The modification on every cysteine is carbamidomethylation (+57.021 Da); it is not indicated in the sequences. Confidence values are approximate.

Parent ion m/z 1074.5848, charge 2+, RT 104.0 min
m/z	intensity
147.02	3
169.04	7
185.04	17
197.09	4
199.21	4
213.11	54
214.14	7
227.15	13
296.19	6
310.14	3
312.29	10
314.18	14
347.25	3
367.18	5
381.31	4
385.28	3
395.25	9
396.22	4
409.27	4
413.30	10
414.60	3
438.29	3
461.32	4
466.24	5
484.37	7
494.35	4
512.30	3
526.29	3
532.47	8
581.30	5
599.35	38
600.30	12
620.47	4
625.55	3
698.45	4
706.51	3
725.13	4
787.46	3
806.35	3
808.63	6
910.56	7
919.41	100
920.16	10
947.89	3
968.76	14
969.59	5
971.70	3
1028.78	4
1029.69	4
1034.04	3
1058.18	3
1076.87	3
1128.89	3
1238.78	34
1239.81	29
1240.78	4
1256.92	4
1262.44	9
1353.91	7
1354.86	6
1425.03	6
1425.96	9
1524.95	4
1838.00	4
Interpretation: IVVPESVADPLGYYLANTVK, 0.99
Mods: none; Precursor mass error: +1.7 ppm; Precursor neutral mass: 2147.155 Da; Stretches of unproven order: I1-V2, E5-S6, P10-L11, Y14-L15, T18-K20
Peaks accounted for:
347.25: y3
461.32: y4
532.47: y5
808.63: y7
971.70: y8
1028.78: y9
1238.78: y11
1353.91: y12
1425.03: y13
919.41: y17^2+
968.76: y18^2+
213.11: b2
312.29: b3
409.27: b4
625.55: b6
910.56: b9
706.51: b7-H2O
185.04: a2
381.31: a4
1239.81: y11 iso1
1354.86: y12 iso1

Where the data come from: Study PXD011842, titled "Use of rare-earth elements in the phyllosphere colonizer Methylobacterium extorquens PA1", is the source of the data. Source organism: Methylorubrum extorquens PA1. The sample: strain: PA1; material: bacterial cells. Peptides were generated by digestion with trypsin. These are HCD spectra acquired on Orbitrap Fusion. Fragment masses are of low resolution, good to about 0.5 m/z.